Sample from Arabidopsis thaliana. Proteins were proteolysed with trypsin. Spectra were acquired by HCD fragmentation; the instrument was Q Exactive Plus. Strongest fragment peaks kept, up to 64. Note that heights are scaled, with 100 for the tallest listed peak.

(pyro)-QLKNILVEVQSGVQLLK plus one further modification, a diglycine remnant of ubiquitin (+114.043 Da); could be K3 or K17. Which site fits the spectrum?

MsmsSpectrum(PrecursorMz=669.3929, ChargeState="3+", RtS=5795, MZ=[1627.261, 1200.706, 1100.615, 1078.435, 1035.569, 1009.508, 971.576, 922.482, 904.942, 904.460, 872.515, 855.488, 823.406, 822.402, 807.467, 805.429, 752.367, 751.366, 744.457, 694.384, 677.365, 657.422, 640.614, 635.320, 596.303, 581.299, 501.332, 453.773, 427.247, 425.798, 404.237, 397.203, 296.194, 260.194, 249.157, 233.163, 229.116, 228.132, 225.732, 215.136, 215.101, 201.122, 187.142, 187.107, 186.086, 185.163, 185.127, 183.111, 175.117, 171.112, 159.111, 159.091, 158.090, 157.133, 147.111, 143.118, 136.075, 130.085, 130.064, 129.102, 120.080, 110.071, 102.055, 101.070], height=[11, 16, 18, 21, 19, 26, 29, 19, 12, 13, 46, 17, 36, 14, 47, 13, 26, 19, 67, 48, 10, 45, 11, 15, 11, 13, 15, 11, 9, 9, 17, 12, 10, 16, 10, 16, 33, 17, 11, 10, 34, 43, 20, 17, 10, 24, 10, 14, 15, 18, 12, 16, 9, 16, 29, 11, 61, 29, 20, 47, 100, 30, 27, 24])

K3 accounts for b5 at 694.384, y7 at 744.457 and b6 at 807.467, which K17 cannot do. Modified at K3: (pyro)-QLK(gg)NILVEVQSGVQLLK.

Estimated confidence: 0.99
Fragment annotation: 147.111 (y1), 260.194 (y2), 187.142 (y3++), 501.332 (y4), 657.422 (y6), 744.457 (y7), 872.515 (y8), 971.576 (y9), 1100.615 (y10), 581.299 (b4), 694.384 (b5), 807.467 (b6), 404.237 (b6++), 453.773 (b7++), 1035.569 (b8), 129.102 (y1-H2O), 130.085 (y1-NH3), 855.488 (y8-NH3), 677.365 (b5-NH3), 101.070 (immonium Q), 102.055 (immonium E)